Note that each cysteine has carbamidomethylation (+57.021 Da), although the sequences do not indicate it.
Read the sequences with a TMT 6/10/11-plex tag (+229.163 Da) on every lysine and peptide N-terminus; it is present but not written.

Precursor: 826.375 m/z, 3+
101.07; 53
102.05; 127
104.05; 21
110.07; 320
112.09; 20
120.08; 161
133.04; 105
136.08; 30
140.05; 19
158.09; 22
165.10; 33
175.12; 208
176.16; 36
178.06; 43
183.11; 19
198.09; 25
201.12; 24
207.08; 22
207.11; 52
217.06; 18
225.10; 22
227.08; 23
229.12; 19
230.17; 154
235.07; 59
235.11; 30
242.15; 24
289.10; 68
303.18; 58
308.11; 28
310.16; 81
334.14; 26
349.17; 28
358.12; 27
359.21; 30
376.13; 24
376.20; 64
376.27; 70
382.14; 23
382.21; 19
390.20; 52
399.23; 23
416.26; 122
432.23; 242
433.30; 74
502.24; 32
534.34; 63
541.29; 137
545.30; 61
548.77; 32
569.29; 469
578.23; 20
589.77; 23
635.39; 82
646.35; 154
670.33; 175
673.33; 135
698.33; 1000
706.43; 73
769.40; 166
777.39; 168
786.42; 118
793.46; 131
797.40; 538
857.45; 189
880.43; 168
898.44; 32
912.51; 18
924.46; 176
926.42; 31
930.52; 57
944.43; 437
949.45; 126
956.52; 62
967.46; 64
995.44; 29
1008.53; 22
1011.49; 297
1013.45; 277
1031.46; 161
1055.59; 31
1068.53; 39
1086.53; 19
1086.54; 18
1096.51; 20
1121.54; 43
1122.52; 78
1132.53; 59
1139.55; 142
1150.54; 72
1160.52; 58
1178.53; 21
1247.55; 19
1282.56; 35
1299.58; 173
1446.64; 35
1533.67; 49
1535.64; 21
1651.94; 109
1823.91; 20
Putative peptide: SDHEVM[Oxidation]SFCQSFMTELQR
Certainty: 99%
Mods: oxidation on M6 | Elemental formula: C101[13C]4H162N27[15N]O35S3 | Bonds covered: 16 of 17 | Protein match: Glutamate dehydrogenase (NEMVEDRAFT_v1g227888, A7RFX2) | Measured neutral mass: 2476.103 Da
Ions assigned:
175.12: y1+
303.18: y2+
416.26: y3+
545.30: y4+
646.35: y5+
777.39: y6+
924.46: y7+
1011.49: y8+
1139.55: y9+
1299.58: y10+
1446.64: y11+
1533.67: y12+
432.23: b2+
569.29: b3+
698.33: b4+
797.40: b5+
944.43: b6+
1031.46: b7+
1178.53: b8+
589.77: b8++
158.09: y1-NH3+
399.23: y3-NH3+
1121.54: y9-H2O+
1122.52: y9-NH3+
1282.56: y10-NH3+
390.20: b5-H2O++
880.43: b6-CH4SO+
926.42: b6-H2O+
967.46: b7-CH4SO+
1013.45: b7-H2O+
1160.52: b8-H2O+
1535.64: b11-H2O+
541.29: a3+
670.33: a4+
769.40: a5+
1150.54: a8+
201.12: int EV-CO
207.08: int M[Oxidation]S-CO
207.11: int SF-CO
217.06: int M[Oxidation]S-H2O
229.12: int EV
235.07: int M[Oxidation]S
235.11: int SF
242.15: int LQ
289.10: int CQ
308.11: int FC
334.14: int VM[Oxidation]S
358.12: int CQS-H2O
376.13: int CQS
382.14: int M[Oxidation]SF
101.07: imm Q
102.05: imm E
104.05: imm M
110.07: imm H
112.09: imm R-NH3
120.08: imm F
133.04: imm C(cam)
230.17: tag ion

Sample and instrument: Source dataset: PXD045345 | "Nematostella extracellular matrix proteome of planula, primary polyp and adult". The sample was prepared from Nematostella vectensis. Sample details: material: decellularized mesoglea (extracellular matrix). Digestion enzyme: trypsin. Instrument for these spectra: Q Exactive.